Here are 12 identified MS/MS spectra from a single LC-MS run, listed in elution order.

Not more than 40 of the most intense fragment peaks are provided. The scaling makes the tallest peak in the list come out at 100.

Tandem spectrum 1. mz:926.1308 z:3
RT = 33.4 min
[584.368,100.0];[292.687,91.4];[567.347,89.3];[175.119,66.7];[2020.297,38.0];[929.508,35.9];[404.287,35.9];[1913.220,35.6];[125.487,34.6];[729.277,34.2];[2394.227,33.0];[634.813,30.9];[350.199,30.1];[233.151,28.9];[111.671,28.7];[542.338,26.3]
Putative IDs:
1) [TMTpro]-VYFQSPPGAAGEGPGGADDDGPVRR (confidence 90%)
Molecular formula: C114[13C]7H183N33[15N]2O40 | Calculated mass: 2775.3537 Da | Bonds covered: 7 of 24 | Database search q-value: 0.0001 | Protein's organism: Mus musculus
Fragment matches: 175.12 y1; 292.69 y5(2+); 350.20 y6(2+); 404.29 b1; 567.35 b2; 584.37 y5; 634.81 y13(2+); 929.51 b5

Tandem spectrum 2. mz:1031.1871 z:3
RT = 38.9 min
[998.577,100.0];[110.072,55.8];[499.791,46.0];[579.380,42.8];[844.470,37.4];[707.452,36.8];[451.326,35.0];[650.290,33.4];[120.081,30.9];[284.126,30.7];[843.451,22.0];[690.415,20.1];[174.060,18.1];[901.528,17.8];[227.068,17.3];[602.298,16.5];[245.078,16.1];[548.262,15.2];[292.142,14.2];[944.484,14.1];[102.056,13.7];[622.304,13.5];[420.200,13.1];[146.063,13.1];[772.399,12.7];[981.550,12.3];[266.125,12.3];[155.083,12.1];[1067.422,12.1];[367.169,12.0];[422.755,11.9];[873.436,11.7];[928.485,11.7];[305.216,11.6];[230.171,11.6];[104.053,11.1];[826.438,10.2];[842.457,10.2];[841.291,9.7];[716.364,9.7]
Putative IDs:
1) [Acetyl]-MEDPGETGAHPLGATNLNFVPGHQQK[TMTpro] (confidence 90%)
Molecular formula: C128[13C]7H208N36[15N]2O43S | Calculated mass: 3090.5154 Da | Bonds covered: 8 of 25 | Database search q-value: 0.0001 | Protein's organism: Mus musculus
Fragment matches: 102.06 imm(E); 104.05 imm(M); 110.07 imm(H); 120.08 imm(F); 146.06 a1; 155.08 internal-PG; 174.06 b1; 227.07 internal-ED-H2O; 245.08 internal-ED; 266.13 internal-HQ; 284.13 internal-PGE; 292.14 internal-PGH; 305.22 tag ion; 420.20 internal-PGHQ; 422.76 y4(2+); 451.33 y1; 499.79 y6(2+); 548.26 internal-PGHQQ; 579.38 y2; 690.42 y3-NH3; 707.45 y3; 901.53 y5; 981.55 y6-NH3; 998.58 y6; 1067.42 b10

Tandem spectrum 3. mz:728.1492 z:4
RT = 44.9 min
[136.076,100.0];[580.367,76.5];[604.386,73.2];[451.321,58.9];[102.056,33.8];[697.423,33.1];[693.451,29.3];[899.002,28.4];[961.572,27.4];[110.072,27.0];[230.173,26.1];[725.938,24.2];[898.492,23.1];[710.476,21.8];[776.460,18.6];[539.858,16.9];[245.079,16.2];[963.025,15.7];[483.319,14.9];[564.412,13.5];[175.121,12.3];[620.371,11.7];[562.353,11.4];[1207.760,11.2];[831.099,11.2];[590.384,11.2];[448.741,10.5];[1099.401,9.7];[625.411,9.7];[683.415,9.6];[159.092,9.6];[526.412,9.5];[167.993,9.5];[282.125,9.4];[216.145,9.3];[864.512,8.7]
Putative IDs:
1) [TMTpro]-K[TMTpro]VELEWGTEDEEYLEK[TMTpro] (confidence 99%)
Molecular formula: C113[13C]21H208N22[15N]6O42 | Calculated mass: 2908.5528 Da | Bonds covered: 11 of 15 | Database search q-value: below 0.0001 | Protein's organism: Mus musculus
Fragment matches: 102.06 imm(E); 136.08 imm(Y); 159.09 imm(W); 245.08 internal-ED; 451.32 y1; 483.32 b3(2+); 539.86 b4(2+); 562.35 y2-H2O; 580.37 y2; 604.39 b5(2+); 693.45 y3; 697.42 b6(2+); 725.94 b7(2+); 776.46 b8(2+); 898.49 b10(2+); 963.03 b11(2+); 1207.76 b5

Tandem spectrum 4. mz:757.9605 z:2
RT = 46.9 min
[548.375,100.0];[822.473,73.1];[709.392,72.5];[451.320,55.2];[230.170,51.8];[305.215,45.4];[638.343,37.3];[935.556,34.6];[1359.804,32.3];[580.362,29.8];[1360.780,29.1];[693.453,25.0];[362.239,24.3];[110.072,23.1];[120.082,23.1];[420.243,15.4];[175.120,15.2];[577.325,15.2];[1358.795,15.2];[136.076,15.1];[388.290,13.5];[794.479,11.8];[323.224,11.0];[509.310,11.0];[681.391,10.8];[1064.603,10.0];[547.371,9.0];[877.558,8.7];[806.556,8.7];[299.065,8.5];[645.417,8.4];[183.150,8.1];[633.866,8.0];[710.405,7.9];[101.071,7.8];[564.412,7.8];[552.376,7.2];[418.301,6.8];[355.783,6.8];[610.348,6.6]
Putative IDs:
1) [TMTpro]-GFEALIEK[TMTpro] (confidence 99%)
Molecular formula: C58[13C]14H117N11[15N]4O19 | Calculated mass: 1513.9001 Da | Bonds covered: 7 of 7 | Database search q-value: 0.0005 | Protein's organism: Mus musculus
Fragment matches: 120.08 imm(F); 305.22 tag ion; 362.24 b1; 451.32 y1; 509.31 b2; 580.36 y2; 610.35 a3; 638.34 b3; 681.39 a4; 693.45 y3; 709.39 b4; 794.48 a5; 822.47 b5; 877.56 y5; 935.56 b6; 1064.60 b7

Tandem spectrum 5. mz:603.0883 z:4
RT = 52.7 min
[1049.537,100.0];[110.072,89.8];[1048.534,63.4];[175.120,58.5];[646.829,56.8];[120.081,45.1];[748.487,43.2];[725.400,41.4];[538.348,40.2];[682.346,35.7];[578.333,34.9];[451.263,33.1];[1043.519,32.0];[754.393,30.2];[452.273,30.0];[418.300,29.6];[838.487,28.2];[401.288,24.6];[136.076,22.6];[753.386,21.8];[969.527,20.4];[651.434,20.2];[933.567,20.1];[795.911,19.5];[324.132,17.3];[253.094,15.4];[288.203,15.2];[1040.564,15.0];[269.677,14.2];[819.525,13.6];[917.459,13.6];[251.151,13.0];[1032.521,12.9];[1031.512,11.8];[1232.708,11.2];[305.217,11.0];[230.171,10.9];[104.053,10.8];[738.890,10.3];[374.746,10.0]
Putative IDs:
1) [TMTpro]-IC[Carbamidomethyl]FLMAHDALNAPLHILR (confidence 99%)
Molecular formula: C103[13C]7H178N28[15N]2O26S2 | Calculated mass: 2408.3146 Da | Bonds covered: 17 of 17 | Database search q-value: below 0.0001 | Protein's organism: Mus musculus
Fragment matches: 104.05 imm(M); 110.07 imm(H); 120.08 imm(F); 175.12 y1; 251.15 internal-LH; 253.09 internal-HD; 269.68 y4(2+); 288.20 y2; 305.22 tag ion; 324.13 internal-AHD; 374.75 y6(2+); 401.29 y3; 418.30 b1; 538.35 y4; 578.33 b2; 646.83 b8(2+); 651.43 y5; 682.35 b9(2+); 725.40 b3; 738.89 b10(2+); 748.49 y6; 795.91 b11(2+); 819.53 y7; 838.49 b4; 933.57 y8; 969.53 b5; 1040.56 b6; 1232.71 y11

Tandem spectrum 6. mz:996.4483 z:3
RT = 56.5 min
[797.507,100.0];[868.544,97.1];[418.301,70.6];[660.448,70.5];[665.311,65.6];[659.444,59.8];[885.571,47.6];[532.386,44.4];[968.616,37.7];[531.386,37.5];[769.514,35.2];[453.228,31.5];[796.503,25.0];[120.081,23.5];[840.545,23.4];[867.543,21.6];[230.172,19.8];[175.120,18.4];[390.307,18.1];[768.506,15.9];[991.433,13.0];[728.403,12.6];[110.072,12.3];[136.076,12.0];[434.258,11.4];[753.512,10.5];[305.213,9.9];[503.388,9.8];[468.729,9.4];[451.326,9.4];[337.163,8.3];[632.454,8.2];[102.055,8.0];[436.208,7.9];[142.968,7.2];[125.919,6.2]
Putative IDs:
1) [TMTpro]-EFFYDAESGEYFFDRDPDMFR (confidence 90%)
Molecular formula: C132[13C]7H184N28[15N]2O42S | Calculated mass: 2986.3081 Da | Bonds covered: 7 of 20 | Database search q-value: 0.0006 | Protein's organism: Mus musculus
Fragment matches: 102.06 imm(E); 120.08 imm(F); 136.08 imm(Y); 175.12 y1; 434.26 b1; 436.21 y3-NH3; 453.23 y3; 468.73 y7(2+); 665.31 y5; 728.40 b3; 991.43 y16(2+)

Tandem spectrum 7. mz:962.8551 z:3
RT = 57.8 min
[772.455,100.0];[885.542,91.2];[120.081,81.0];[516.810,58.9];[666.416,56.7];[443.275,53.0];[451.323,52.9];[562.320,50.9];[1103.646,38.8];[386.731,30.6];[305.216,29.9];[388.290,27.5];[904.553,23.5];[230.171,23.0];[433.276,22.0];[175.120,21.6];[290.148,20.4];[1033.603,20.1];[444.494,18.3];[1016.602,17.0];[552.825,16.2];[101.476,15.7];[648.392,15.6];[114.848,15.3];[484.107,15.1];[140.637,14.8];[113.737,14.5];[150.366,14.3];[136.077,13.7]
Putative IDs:
1) [TMTpro]-QEPLLFALAVC[Carbamidomethyl]SQC[Carbamidomethyl]ADINTK[TMTpro] (confidence 90%)
Molecular formula: C114[13C]14H210N28[15N]4O38S2 | Calculated mass: 2885.5276 Da | Bonds covered: 7 of 19 | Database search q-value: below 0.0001 | Protein's organism: Mus musculus
Fragment matches: 120.08 imm(F); 305.22 tag ion; 433.28 b1; 451.32 y1; 562.32 b2; 666.42 y3; 772.46 b4; 885.54 b5; 1103.65 b7

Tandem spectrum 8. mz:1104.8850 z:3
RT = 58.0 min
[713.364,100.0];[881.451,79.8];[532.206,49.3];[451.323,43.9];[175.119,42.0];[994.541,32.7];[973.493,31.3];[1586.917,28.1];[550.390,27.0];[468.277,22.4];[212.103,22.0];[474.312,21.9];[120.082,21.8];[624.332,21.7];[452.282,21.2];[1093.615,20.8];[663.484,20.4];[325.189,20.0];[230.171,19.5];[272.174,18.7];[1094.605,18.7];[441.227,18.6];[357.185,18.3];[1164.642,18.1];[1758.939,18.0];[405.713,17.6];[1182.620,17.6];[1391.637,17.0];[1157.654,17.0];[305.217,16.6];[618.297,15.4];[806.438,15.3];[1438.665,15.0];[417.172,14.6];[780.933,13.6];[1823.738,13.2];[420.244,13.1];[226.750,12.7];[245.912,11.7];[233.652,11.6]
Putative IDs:
1) [TMTpro]-YMNPAIVAPDGFDIIDMTAGGQINSNQR (confidence 90%)
Molecular formula: C137[13C]7H227N37[15N]2O46S2 | Calculated mass: 3311.6239 Da | Bonds covered: 10 of 27 | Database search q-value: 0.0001 | Protein's organism: Mus musculus
Fragment matches: 120.08 imm(F); 175.12 y1; 212.10 internal-NP; 305.22 tag ion; 357.19 y6-H2O(2+); 468.28 b1; 532.21 internal-PDGFD; 618.30 y5; 713.36 b3; 881.45 b5; 973.49 y9; 994.54 b6; 1093.62 b7; 1164.64 b8; 1391.64 y13

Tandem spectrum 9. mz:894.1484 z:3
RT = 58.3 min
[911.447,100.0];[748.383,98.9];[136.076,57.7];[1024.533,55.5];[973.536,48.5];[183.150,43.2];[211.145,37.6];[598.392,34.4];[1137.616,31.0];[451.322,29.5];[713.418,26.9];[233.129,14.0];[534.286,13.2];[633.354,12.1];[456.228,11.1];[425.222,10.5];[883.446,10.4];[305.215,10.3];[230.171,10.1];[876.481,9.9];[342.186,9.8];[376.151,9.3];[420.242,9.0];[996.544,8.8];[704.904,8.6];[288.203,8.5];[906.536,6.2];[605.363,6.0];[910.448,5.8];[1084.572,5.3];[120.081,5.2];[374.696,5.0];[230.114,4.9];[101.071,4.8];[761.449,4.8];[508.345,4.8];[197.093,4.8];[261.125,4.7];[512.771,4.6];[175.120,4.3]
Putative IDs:
1) [TMTpro]-DNVDYILPIMTQPYDFK[TMTpro] (confidence 99%)
Molecular formula: C112[13C]14H192N22[15N]4O35S | Calculated mass: 2679.4115 Da | Bonds covered: 12 of 16 | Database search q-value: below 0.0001 | Protein's organism: Mus musculus
Fragment matches: 101.07 imm(Q); 120.08 imm(F); 136.08 imm(Y); 183.15 internal-LP-CO; 211.15 internal-LP; 230.11 internal-TQ; 233.13 internal-PY-CO; 261.13 internal-PY; 305.22 tag ion; 342.19 internal-PIM; 376.15 internal-PYD; 420.24 b1; 451.32 y1; 534.29 b2; 598.39 y2; 605.36 a3; 633.35 b3; 713.42 y3; 748.38 b4; 876.48 y4; 883.45 a5; 911.45 b5; 973.54 y5; 1024.53 b6; 1084.57 y6-NH3; 1137.62 b7

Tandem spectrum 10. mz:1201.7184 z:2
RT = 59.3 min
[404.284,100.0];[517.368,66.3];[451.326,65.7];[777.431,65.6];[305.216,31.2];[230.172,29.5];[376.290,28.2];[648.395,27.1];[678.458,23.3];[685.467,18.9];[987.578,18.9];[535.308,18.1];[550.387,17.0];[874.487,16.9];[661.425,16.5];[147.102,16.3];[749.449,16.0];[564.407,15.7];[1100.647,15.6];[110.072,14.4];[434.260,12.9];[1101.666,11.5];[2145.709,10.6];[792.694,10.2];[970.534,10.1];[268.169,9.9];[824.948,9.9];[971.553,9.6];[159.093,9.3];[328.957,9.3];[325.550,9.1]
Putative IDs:
1) [TMTpro]-VIPAVSISYVVYENLK[TMTpro] (confidence 90%)
Molecular formula: C101[13C]14H186N20[15N]4O30 | Calculated mass: 2401.4118 Da | Bonds covered: 7 of 15 | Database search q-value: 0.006 | Protein's organism: Mus musculus
Fragment matches: 268.17 internal-PAV; 305.22 tag ion; 376.29 a1; 404.28 b1; 451.33 y1; 517.37 b2; 564.41 y2; 661.43 y3-NH3; 678.46 y3; 685.47 b4; 970.53 y5
Further peaks fit a co-eluting peptide: [TMTpro]-ETLEPLIQAAQLLQVK[TMTpro] (2+, m/z 1201.74): 535.31 b2; 550.39 y2; 648.40 b3; 777.43 b4; 874.49 b5; 987.58 b6

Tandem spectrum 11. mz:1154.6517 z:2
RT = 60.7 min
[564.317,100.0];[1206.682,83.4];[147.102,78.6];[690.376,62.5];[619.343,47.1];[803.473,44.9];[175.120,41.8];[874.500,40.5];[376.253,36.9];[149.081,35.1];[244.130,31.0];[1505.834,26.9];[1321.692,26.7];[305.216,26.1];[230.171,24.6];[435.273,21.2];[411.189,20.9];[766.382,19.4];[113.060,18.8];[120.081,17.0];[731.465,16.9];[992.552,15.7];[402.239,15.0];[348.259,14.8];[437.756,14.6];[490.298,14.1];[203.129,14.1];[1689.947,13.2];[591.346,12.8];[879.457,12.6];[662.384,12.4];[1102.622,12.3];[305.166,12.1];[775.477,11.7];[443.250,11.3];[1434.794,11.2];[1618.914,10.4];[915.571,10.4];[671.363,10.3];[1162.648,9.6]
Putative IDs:
1) [TMTpro]-ANEALAIDTLLISDELFR (confidence 90%)
Molecular formula: C97[13C]7H171N23[15N]2O33 | Calculated mass: 2307.2647 Da | Bonds covered: 14 of 17 | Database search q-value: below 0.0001 | Protein's organism: Mus musculus
Fragment matches: 120.08 imm(F); 175.12 y1; 305.17 y2-NH3; 305.22 tag ion; 348.26 a1; 376.25 b1; 435.27 y3; 443.25 internal-IDTL; 490.30 b2; 564.32 y4; 591.35 a3; 619.34 b3; 662.38 a4; 690.38 b4; 766.38 y6; 803.47 b5; 874.50 b6; 879.46 y7; 992.55 y8; 1102.62 b8; 1206.68 y10; 1321.69 y11; 1434.79 y12; 1505.83 y13; 1618.91 y14; 1689.95 y15

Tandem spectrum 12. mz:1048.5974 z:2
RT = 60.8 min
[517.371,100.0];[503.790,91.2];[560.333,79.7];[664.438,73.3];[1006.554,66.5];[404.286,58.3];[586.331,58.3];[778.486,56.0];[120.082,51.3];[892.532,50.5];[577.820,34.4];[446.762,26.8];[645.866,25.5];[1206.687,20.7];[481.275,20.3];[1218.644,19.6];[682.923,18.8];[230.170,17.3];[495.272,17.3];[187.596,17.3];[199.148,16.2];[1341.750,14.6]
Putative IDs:
1) [TMTpro]-VLFNNNLSFIVVEANV (confidence 90%)
Molecular formula: C91[13C]7H155N21[15N]2O27 | Calculated mass: 2095.1638 Da | Bonds covered: 6 of 15 | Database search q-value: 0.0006 | Protein's organism: Mus musculus
Fragment matches: 120.08 imm(F); 404.29 b1; 517.37 b2; 664.44 b3; 778.49 b4; 892.53 b5; 1206.69 b8

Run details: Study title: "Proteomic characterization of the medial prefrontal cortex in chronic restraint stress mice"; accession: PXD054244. The material is from Mus musculus. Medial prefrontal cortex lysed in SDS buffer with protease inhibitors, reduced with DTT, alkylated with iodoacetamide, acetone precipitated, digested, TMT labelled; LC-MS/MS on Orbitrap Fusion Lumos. Recorded for this sample: material: medial prefrontal cortex. Digestion enzyme: trypsin. Acquired on Orbitrap Fusion Lumos.